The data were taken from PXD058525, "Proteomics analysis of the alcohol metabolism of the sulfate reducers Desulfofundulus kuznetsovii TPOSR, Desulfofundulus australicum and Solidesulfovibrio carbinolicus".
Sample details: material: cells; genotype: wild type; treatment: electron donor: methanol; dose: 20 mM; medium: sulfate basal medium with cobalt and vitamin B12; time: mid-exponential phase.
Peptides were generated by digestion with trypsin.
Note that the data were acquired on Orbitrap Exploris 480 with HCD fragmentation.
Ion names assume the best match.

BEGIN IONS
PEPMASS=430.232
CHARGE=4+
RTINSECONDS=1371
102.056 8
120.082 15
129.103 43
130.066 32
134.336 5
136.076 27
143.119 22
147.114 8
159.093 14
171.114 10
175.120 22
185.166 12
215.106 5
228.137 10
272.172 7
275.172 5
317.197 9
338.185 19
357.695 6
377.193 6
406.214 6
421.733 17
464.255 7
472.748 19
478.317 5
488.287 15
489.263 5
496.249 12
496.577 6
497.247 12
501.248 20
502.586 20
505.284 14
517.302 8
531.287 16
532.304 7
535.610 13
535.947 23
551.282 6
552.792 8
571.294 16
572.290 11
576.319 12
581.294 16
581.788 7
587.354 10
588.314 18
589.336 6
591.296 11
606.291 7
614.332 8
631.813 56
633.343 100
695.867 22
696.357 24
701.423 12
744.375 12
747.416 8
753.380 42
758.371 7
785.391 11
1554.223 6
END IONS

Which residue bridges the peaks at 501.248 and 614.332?
Difference 113.084, in line with leucine or isoleucine (L/I) (residue mass 113.084).

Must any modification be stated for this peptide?
None to report.

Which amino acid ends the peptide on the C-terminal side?
That is arginine (R).

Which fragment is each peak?
imm. E (102.056); imm. F (120.082); imm. Y (136.076); y1 (175.120); a2 (185.166); y2 (338.185); y11⁴⁺ (377.193); y3 (501.248); y11³⁺ (502.586); y12³⁺ (535.610); y12³⁺ iso1 (535.947); b9²⁺ (552.792); y8-H2O²⁺ (572.290); y8²⁺ (581.294); y4 (614.332); y9²⁺ (631.813); y10²⁺ (695.867); y11-H2O²⁺ (744.375); y11²⁺ (753.380)

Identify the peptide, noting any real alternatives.
IVDKTFREDLYYR, 0.99
Another precursor seems to contribute: GGLGAVMGAK, charge 2, m/z 430.74; its peaks: y1 (147.114); b3 (228.137); y3 (275.172); y4 (406.214); y5 (505.284); y6 (576.319); y7 (633.343)